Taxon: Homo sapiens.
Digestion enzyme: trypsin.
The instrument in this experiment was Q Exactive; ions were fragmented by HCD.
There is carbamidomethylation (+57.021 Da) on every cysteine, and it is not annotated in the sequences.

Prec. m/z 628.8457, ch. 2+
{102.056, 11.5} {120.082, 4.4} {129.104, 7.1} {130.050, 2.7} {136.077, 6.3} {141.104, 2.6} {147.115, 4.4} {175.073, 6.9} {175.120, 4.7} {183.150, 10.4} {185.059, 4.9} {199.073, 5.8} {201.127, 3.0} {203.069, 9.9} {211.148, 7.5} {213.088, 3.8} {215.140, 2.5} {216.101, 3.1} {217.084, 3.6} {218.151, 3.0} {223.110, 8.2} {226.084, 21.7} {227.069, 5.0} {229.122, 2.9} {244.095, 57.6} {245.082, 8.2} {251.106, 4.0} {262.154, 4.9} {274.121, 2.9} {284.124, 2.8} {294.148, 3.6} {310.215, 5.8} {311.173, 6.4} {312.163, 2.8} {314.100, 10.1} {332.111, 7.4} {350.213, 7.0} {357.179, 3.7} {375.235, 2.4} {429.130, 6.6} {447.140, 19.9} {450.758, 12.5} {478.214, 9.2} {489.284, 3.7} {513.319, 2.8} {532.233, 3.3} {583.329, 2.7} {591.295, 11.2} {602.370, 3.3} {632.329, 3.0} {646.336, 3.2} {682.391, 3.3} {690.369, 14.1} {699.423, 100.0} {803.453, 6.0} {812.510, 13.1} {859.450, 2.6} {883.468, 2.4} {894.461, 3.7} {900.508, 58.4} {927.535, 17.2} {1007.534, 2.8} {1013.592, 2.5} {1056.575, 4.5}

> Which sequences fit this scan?
ENIPIVLCGNK
Match confidence: confident

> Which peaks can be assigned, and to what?
| m/z | ion |
|---|---|
| 102.056 | a1 |
| 129.104 | y1-H2O |
| 147.115 | y1 |
| 216.101 | a2 |
| 226.084 | b2-H2O |
| 227.069 | b2-NH3 |
| 244.095 | b2 |
| 310.215 | internal PIV |
| 357.179 | b3 |
| 450.758 | y8++ |
| 478.214 | y4 |
| 591.295 | y5 |
| 690.369 | y6 |
| 803.453 | y7 |
| 900.508 | y8 |
| 1013.592 | y9 |

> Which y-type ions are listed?
y1, y4, y5, y6, y7, y8 and y9.

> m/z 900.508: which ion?
The annotation at m/z 900.508 is y8, which stands for the last 8 residues (PIVLCGNK), charge 1+.